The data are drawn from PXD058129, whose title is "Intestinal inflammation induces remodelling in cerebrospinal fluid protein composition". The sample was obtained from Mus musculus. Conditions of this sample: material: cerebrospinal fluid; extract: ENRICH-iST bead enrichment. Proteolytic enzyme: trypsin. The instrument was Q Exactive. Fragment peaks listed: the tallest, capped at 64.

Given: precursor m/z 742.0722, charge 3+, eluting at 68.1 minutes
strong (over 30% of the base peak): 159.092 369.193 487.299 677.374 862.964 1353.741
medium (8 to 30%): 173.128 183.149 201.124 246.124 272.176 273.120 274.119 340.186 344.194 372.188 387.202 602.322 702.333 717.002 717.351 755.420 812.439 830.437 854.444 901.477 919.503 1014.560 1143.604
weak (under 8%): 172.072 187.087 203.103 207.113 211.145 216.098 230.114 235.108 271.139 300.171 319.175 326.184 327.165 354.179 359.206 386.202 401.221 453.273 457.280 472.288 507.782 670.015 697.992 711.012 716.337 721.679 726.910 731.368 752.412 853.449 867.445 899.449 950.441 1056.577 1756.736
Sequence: ISWLTNGVPIEIALDDPSRK
Assignment confidence: 99%
Also possible: none
Modifications: none | Elemental formula: C100H162N26O31 | Monoisotopic mass: 2223.1899 Da | Error: +2.2 ppm | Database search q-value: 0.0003 | Taxon: Mus musculus | Observed mass: 2223.195 Da
Peak annotations:
- 1353.741: y12+
- 677.374: y12++
- 159.092: immonium W
- 487.299: y4+
- 369.193: b3-H2O+
- 862.964: y16++
- 901.477: y8+
- 717.351: y6+
- 273.120: int. TNG
- 830.437: y7+
- 274.119: int. SW
- 602.322: y5+
- 340.186: int. PIE
- 272.176: int. WL-CO
- 387.202: b3+
- 755.420: y14++
- 1143.604: y10+
- 919.503: y17++
- 372.188: int. TNGV
- 1014.560: y9+
- 812.439: y15++
- 201.124: b2+
- 246.124: int. SW-CO
- 854.444: b8-NH3+
- 173.128: a2+
- 183.149: int. PI-CO
- 726.910: y13++
- 271.139: int. NGV
- 453.273: int. PIEI
- 172.072: int. NG
- 211.145: int. PI
- 853.449: b8-H2O+
- 386.202: int. LTNG
- 359.206: a3+
- 401.221: int. WLT
- 300.171: int. WL
- 507.782: y9++
- 216.098: int. TN